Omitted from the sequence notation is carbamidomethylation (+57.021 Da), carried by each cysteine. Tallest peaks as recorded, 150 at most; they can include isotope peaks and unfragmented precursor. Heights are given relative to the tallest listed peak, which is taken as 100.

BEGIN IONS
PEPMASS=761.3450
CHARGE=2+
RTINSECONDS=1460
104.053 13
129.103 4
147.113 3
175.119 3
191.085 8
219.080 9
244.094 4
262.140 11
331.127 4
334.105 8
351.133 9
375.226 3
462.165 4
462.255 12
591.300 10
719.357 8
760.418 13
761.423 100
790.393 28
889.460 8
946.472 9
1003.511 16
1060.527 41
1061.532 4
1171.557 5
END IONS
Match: MSDQGGGVAQESIDK [99%]
Chemical formula: C60H100N18O26S | Precursor mass error: -1.5 ppm | Bonds covered: 13 of 14 | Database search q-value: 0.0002 | Protein match: Protein-serine/threonine kinase (BN1205_070170, A0A125YN93) | Organism: Toxoplasma gondii | Residues whose order the peaks leave open: M1-S2
Assigned peaks: {"1060.53": "y11", "790.39": "y7", "1003.51": "y10", "104.05": "imm(M)", "462.26": "y4", "262.14": "y2", "591.30": "y5", "219.08": "b2", "946.47": "y9", "191.09": "a2", "334.11": "b3", "889.46": "y8", "719.36": "y6", "1171.56": "y12-NH3", "244.09": "internal-DQ", "331.13": "internal-SDQ", "1061.53": "y11 isotope", "462.17": "b4", "129.10": "y1-H2O", "375.23": "y3", "147.11": "y1"}

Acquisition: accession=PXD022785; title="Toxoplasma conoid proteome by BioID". Derived from Toxoplasma gondii RH. The sample: strain: RH Δku80 TATi; material: tachyzoites; treatment: biotin; dose: 150 µM; time: 24 h; medium: ED1 medium in human foreskin fibroblasts; extract: streptavidin pulldown. Protease for the digest: trypsin. Instrument: Q Exactive.